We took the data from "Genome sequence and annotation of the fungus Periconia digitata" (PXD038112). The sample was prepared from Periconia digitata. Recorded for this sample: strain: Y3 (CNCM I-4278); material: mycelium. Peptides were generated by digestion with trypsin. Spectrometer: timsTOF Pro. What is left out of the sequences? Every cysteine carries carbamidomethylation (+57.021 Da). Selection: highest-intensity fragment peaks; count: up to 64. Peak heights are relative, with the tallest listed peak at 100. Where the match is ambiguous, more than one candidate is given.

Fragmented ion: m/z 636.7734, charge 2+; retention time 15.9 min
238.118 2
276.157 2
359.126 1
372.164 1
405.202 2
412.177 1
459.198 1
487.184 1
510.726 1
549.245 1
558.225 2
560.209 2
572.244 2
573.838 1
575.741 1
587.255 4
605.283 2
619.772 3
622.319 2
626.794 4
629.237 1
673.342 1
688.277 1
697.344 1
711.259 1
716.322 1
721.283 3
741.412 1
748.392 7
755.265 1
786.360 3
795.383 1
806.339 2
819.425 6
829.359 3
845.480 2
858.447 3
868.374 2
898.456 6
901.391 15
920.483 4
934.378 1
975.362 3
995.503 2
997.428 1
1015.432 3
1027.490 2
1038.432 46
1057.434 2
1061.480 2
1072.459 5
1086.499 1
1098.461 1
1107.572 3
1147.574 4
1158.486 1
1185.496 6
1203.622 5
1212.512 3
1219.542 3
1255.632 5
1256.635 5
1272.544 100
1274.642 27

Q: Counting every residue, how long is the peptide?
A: It has 10 residues.

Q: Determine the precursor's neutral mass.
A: The calculation (m/z − 1.00728) × 2 returns 1271.532 Da.

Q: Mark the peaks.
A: y2 (276.16), y3 (405.20), y6 (786.36), y7 (901.39), y8 (1038.43), y9 (1185.50), b3 (372.16), b4 (487.18), b5 (558.23), b6 (721.28), b7 (868.37), y8-H2O²⁺ (510.73), a4 (459.20), prec (1272.54)

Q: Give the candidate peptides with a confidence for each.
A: SFHDAYFEEK
Match probability: 0.99

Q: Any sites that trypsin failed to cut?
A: It has none.

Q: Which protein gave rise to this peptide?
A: Galactokinase (PDIGIT_LOCUS13274, A0A9W4UQQ4), residues 302 to 311.

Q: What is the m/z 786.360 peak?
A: For m/z 786.360, the assignment is y6: the last 6 residues (AYFEEK), charge 1+.